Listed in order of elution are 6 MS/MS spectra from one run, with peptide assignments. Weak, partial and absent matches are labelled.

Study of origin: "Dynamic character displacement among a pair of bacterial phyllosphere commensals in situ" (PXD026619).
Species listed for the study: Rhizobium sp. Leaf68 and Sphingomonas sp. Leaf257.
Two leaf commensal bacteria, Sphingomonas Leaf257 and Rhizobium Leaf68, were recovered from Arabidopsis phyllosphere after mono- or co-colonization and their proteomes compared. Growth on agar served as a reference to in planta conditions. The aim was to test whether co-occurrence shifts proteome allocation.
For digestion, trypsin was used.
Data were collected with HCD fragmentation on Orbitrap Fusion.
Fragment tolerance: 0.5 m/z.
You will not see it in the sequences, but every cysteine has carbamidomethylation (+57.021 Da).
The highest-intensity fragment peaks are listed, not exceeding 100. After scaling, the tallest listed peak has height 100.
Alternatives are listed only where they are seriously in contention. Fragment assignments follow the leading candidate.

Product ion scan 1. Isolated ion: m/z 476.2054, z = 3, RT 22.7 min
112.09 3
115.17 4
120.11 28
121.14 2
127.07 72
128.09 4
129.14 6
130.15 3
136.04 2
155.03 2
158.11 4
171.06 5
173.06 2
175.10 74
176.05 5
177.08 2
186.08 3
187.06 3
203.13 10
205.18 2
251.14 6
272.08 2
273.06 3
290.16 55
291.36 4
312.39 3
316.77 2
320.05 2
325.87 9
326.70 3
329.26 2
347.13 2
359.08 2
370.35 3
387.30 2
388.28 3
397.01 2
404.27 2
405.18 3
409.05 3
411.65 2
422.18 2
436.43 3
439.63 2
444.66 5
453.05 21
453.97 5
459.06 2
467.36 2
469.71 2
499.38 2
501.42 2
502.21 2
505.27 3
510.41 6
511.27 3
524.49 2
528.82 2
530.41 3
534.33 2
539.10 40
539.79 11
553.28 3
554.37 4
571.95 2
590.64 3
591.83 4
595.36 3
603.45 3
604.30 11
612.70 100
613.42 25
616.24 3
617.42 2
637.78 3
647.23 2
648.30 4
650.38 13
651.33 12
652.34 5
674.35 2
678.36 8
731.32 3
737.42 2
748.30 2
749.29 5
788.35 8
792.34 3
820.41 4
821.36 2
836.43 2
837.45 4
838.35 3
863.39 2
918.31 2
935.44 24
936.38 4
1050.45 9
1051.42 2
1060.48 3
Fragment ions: y1 +R (175.10) | y2 +D (290.16) | y3 +N[Deamidated] (405.18) | y5 +NE (648.30) | y6 +T (749.29) | y9 2+ +GDR (539.10) | y10 2+ +F (612.70) | b2 +AM (203.13) | y1-NH3 (158.11) | b6 or y11 2+ (678.36) | immonium F (120.11)
Top hit: AMFGDRTNEN[Deamidated]DR
How sure: 0.99
Not ruled out: none
PTMs: deamidation on N10
Formula: C56H87N19O23S
Precursor mass error: +0.1 ppm
Backbone bonds with an ion: 7 of 11

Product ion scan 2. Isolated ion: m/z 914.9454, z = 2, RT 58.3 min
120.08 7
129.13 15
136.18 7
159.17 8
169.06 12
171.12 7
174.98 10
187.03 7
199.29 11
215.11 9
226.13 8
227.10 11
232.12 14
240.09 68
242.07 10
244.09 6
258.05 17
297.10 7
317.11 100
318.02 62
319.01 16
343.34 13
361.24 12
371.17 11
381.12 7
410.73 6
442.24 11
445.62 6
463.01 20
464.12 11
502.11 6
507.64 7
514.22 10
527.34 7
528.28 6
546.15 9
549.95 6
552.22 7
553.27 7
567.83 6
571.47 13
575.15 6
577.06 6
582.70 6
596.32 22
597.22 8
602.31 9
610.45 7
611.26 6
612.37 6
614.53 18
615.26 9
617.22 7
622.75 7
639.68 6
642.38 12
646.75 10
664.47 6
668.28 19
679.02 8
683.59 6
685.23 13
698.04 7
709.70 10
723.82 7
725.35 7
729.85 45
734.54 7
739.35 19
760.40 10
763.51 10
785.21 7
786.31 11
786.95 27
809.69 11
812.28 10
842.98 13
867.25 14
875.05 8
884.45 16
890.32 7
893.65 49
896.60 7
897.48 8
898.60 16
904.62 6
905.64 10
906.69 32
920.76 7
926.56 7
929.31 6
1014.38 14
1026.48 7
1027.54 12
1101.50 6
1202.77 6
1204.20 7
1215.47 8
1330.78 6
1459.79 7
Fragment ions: y1 +R (174.98) | y2 +G (232.12) | y3 +E (361.24) | y6 +GSY (668.28) | y7 +A (739.35) | y8 +Q (867.25) | y9 +F (1014.38) | y10 +S (1101.50) | y12 +GG (1215.47) | y14 2+ +KD (729.85) | y15 2+ +I (786.31) | y16 2+ +L (842.98) | b2 +[Carbamyl]-TL (258.05) | b3 +I (371.17) | b5 +KD (614.53) | y2-NH3 (215.11) | b2-H2O (240.09) | b5-H2O (596.32) | a3 (343.34) | immonium F (120.08) | immonium Y (136.18)
Top hit: [Carbamyl]-TLIKDGGSFQAGSYEGR
How sure: 0.85
Not ruled out: none
PTMs: carbamylation on the N-terminus
Formula: C78H121N23O28
Precursor mass error: +0.6 ppm
Backbone bonds with an ion: 12 of 16

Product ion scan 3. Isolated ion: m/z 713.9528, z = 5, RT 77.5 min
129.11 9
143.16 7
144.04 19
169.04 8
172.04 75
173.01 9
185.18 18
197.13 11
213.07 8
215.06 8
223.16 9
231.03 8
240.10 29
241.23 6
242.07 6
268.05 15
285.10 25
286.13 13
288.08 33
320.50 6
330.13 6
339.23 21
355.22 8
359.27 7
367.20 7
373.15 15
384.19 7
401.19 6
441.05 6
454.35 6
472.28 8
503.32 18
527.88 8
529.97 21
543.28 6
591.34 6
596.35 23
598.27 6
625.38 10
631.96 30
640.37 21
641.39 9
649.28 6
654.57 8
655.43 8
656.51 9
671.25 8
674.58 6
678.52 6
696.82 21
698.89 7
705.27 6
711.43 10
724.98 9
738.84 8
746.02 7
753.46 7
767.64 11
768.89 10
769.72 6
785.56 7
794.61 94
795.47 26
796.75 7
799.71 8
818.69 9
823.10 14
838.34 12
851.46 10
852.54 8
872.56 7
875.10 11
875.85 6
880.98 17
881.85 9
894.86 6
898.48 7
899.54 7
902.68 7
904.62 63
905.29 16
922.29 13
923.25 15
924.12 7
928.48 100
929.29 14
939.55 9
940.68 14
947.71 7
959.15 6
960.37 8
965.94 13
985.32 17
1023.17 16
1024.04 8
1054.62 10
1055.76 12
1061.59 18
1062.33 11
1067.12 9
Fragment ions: y3 +LAR (359.27) | y5 +GS (503.32) | y6 +H (640.37) | y7 +L (753.46) | y8 +W (939.55) | y11 2+ +AHD (631.96) | y13 2+ +VE (746.02) | y14 2+ +P (794.61) | y16 2+ +TD (902.68) | y17 2+ +L (959.15) | y18 2+ +K (1023.17) | y23 3+ (880.98) | y24 3+ +A (904.62) | y25 3+ +A (928.48) | b1 +[Carbamyl]-Q (172.04) | b2 +I (285.10) | b3 +V (384.19) | b6 +DDG (671.25) | b2-NH3 (268.05) | b3-NH3 (367.20) | a1 (144.04) | y9 or b10 (1054.62) | y6 13C (641.39)
Top hit: [Carbamyl]-QIVDDGLAAQDQHSKLTDPVEAHDWLHGSLAR
How sure: 0.85
Not ruled out: none
PTMs: carbamylation on the N-terminus
Formula: C153H237N47O52
Precursor mass error: -1.9 ppm
Backbone bonds with an ion: 18 of 31

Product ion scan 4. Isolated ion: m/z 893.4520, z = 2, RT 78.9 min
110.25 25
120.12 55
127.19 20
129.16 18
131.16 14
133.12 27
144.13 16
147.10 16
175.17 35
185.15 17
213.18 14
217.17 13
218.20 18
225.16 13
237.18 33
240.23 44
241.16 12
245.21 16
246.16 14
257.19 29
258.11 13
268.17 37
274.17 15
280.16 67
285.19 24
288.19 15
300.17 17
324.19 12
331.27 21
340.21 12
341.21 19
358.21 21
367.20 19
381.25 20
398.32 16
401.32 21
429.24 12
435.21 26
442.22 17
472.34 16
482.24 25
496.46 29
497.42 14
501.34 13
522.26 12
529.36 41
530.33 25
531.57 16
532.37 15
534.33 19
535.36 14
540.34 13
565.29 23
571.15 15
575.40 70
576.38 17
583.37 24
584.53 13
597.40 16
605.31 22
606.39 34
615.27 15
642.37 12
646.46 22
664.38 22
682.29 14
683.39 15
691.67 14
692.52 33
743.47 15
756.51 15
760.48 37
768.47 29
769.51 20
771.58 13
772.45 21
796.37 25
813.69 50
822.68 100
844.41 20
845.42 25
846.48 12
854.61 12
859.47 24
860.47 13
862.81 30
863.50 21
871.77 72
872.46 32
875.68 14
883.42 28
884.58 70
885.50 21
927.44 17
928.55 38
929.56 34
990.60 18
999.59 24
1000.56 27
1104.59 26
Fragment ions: y1 +K (147.10) | y2 +A (218.20) | y3 +L (331.27) | y5 +PF (575.40) | y6 +A (646.46) | y7 +N (760.48) | y8 +V (859.47) | y9 +M (990.60) | y10 +N (1104.59) | y15 2+ (822.68) | b2 +[Carbamyl]-VH (280.16) | b3 +S (367.20) | b4 +D (482.24) | b5 +T (583.37) | b6 +V (682.29) | b7 +N (796.37) | b8 +M (927.44) | b11 2+ +VNA (606.39) | y1-H2O (129.16) | y7-NH3 (743.47) | b5-H2O (565.29) | b6-H2O (664.38) | a7 (768.47) | p-H2O 2+ (884.58) | immonium H (110.25) | immonium F (120.12) | y5 13C (576.38) | y8 13C (860.47)
Top hit: [Carbamyl]-VHSDTVNMVNAPFLAK
How sure: 0.85
Not ruled out: none
PTMs: carbamylation on the N-terminus
Formula: C78H124N22O24S
Precursor mass error: +0.8 ppm
Backbone bonds with an ion: 14 of 15

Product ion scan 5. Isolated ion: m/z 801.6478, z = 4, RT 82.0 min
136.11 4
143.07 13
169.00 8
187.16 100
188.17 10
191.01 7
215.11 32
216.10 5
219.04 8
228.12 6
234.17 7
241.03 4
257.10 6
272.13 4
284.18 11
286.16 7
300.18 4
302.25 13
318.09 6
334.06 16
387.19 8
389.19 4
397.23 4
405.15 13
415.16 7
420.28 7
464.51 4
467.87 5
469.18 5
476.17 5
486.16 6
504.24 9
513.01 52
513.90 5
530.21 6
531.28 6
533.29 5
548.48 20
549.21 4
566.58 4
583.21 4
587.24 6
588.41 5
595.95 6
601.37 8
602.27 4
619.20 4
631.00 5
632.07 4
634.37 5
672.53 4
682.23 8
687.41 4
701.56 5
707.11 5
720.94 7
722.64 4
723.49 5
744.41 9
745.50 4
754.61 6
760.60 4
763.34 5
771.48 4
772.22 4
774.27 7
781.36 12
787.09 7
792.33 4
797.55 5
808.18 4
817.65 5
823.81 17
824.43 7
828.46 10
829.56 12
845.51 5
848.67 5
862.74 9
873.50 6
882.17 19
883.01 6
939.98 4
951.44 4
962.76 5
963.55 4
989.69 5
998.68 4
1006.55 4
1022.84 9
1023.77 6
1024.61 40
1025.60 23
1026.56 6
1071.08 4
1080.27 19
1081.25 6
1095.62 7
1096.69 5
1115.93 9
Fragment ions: y2 +SK (234.17) | y3 +W (420.28) | y4 +I (533.29) | y5 +T (634.37) | y6 +H (771.48) | y7 +G (828.46) | y9 +PV (1024.61) | y9 2+ (513.01) | y10 +A (1095.62) | y17 2+ (882.17) | y20 2+ +SGH (1022.84) | y20 3+ (682.23) | y21 2+ +N[Deamidated] (1080.27) | y22 2+ +A (1115.93) | y22 3+ (744.41) | y25 3+ +VQQ (862.74) | b2 +TL (215.11) | b3 +S (302.25) | y9-H2O (1006.55) | b3-H2O (284.18) | a2 (187.16) | y10 2+ or b5 (548.48) | y24 3+ or b8-NH3 (829.56) | y9 13C (1025.60) | y10 13C (1096.69)
Top hit: TLSMDAVQQAN[Deamidated]SGHPGTPMALAPVGHTIWSK
How sure: 0.65
Not ruled out: TLSMDAVQ[Deamidated]QANSGHPGTPMALAPVGHTIWSK - 0.05
Localization is not certain.

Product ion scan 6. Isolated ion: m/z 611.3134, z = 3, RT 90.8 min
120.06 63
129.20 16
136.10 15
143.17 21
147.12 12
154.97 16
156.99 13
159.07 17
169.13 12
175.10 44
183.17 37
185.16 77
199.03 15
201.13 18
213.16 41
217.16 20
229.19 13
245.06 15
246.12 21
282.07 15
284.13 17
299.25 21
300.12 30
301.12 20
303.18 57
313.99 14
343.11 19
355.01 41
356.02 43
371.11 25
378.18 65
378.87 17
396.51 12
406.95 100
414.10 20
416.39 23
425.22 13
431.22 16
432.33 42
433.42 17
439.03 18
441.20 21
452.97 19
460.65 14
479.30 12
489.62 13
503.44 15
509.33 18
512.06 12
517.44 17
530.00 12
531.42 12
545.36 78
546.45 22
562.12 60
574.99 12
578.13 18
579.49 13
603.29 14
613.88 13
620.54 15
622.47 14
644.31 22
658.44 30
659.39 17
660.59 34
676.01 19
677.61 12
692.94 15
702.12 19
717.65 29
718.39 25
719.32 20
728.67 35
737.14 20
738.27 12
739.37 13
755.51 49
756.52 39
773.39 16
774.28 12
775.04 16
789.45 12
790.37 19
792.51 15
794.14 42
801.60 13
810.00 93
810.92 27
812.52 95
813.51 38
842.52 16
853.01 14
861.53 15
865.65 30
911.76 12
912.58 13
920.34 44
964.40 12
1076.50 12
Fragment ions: y1 +R (175.10) | y2 +K (303.18) | y3 +E (432.33) | y4 +L (545.36) | y5 +I (658.44) | y6 +P (755.51) | y7 +G (812.52) | y7 2+ (406.95) | y12 2+ (728.67) | y13 2+ +M (794.14) | y14 2+ +P (842.52) | y14 3+ (562.12) | b2 +FP (245.06) | b7 (920.34) | b7 2+ (460.65) | b9 +VG (1076.50) | a2 (217.16) | immonium F (120.06) | immonium W (159.07) | y3 13C (433.42) | y4 13C (546.45) | y5 13C (659.39) | y7 13C (813.51)
Top hit: FPMNWDEVGPILEKR picked at isotope +1
How sure: 0.99
Not ruled out: none
PTMs: none
Formula: C84H127N21O23S
Backbone bonds with an ion: 11 of 14